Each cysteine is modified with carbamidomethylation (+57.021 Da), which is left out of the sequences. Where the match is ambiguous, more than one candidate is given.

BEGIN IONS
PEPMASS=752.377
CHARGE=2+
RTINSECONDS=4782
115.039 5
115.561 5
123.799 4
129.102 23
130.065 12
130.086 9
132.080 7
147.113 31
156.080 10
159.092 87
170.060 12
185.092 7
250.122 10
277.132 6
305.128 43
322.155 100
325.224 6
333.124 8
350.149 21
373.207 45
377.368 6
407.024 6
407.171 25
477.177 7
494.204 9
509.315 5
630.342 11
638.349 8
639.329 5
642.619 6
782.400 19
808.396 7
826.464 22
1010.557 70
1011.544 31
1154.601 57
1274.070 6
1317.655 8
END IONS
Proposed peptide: WYGSPSPVKEPEK (confidence 99%)
Chemical formula: C70H102N16O21 | Bonds covered: 8 of 12 | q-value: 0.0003 | Residues the ladder does not order: P5-S6, P7-V8, K9-E10, P11-E12
Interpreted peaks:
- a2, 322.155
- immonium W, 159.092
- y9, 1010.557
- y11, 1154.601
- y3, 373.207
- y1, 147.113
- b3, 407.171
- y1-H2O, 129.102
- y7, 826.464
- b2, 350.149
- y5, 630.342
- y1-NH3, 130.086
- b4, 494.204
- internal PSPVKE, 638.349
- y12, 1317.655
- internal SP, 185.092
- internal PVK, 325.224

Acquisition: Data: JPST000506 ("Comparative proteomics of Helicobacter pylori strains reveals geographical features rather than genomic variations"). Recorded for this sample: organism: Helicobacter pylori. Protease: trypsin.